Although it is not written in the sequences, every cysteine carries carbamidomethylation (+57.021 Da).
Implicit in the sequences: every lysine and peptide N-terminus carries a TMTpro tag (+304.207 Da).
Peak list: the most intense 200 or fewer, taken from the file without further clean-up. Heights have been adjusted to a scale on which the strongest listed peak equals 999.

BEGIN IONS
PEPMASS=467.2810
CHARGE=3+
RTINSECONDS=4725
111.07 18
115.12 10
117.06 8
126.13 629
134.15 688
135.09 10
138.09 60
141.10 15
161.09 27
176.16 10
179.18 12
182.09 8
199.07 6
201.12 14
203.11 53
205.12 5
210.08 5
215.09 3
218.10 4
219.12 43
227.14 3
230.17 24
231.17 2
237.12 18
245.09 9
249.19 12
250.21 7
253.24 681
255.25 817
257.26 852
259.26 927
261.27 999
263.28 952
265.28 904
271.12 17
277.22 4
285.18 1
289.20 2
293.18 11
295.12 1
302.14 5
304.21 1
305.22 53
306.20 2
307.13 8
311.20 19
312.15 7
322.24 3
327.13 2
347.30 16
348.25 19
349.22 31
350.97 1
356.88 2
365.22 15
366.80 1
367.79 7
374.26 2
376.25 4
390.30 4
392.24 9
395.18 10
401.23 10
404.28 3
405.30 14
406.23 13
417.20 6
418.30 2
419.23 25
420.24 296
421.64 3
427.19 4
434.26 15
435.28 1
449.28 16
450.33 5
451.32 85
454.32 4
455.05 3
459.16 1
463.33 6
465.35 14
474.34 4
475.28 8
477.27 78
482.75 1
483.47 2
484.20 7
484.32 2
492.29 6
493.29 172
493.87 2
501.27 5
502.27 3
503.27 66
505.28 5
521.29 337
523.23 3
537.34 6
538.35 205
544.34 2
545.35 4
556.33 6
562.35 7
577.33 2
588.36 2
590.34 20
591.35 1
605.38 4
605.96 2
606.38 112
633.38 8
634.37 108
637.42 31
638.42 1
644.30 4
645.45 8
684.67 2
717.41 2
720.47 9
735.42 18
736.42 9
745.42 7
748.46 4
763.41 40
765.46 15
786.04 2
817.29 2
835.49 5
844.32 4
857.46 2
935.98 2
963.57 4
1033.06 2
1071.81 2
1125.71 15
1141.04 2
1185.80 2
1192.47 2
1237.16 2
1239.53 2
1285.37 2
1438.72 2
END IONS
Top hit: DTIEVSK
Estimated confidence: almost certain, 98%
Precursor mass error: -0.3 ppm
Explained intensity: 29%
Bonds covered: 6 of 6
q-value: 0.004
Order not fixed by the main ion series: none
Peak assignments:
tag reporter: 126.13
tag reporter: 134.15
tag ion: 305.22
a1: 392.24
b1: 420.24
y1: 451.32
a2: 493.29
b2-H2O: 503.27
b2: 521.29
y2: 538.35
a3: 606.38
b3: 634.37
y3: 637.42
y3+i: 638.42
a4: 735.42
a4+i: 736.42
y4-H2O: 748.46
b4: 763.41
y6-NH3: 963.57

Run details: The specimen is from Cricetulus griseus. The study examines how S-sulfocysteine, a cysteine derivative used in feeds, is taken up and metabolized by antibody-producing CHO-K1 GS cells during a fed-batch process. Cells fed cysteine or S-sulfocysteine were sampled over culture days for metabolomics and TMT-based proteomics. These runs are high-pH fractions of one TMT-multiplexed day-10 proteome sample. Sample conditions: run type: fraction series; strain: CHO-K1 GS; material: cells; extract: tryptic peptides, high pH reversed-phase fraction; fraction: fraction 2. Digested with trypsin. Instrument used: timsTOF Pro.